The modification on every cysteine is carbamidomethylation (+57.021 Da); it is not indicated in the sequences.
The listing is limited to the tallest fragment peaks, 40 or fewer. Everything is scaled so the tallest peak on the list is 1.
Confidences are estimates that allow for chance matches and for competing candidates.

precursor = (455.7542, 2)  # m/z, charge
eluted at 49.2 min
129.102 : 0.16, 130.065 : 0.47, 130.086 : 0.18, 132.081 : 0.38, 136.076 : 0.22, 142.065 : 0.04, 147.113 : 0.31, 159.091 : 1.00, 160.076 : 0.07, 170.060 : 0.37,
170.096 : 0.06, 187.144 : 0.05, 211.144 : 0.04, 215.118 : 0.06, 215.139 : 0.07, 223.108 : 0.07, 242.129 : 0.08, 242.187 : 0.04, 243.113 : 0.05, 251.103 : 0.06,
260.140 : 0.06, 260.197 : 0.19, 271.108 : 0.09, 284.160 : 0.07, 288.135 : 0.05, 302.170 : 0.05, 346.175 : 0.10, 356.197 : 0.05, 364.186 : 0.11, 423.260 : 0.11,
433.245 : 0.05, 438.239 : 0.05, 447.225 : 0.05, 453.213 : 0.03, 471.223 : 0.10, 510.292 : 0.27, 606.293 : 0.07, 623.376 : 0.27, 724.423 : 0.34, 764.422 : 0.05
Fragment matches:
y1	147.11
y2	260.20
y3	423.26
y4	510.29
y5	623.38
y6	724.42
b2	288.14
y1-H2O	129.10
y1-NH3	130.09
y2-H2O	242.19
a2	260.14
TL-CO internal	187.14
TL internal	215.14
SY-CO internal	223.11
SY internal	251.10
TLS-H2O internal	284.16
TLS internal	302.17
LSY-H2O internal	346.18
LSY internal	364.19
imm Y	136.08
imm W	159.09
Assignment: WTLSYLK
Estimated confidence: 99%
Modified residues: none | Calculated mass: 909.4960 Da | Precursor mass error: -2.4 ppm | Backbone bonds with an ion: 6 of 6 | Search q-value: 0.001 | Protein match: (rape) hypothetical protein (DARMORV10_A07P34710.1, A0A816Z2C7) | Organism: Brassica napus | Precursor neutral mass: 909.494 Da

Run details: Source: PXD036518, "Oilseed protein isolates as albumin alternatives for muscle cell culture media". The sample: organism: Brassica napus; material: rapeseed protein isolate; extract: alkaline extraction, acid precipitation, soluble at pH 7.2, ultrafiltration 3 kDa. The enzyme used for digestion was trypsin. Acquired on Orbitrap Exploris 480 with HCD.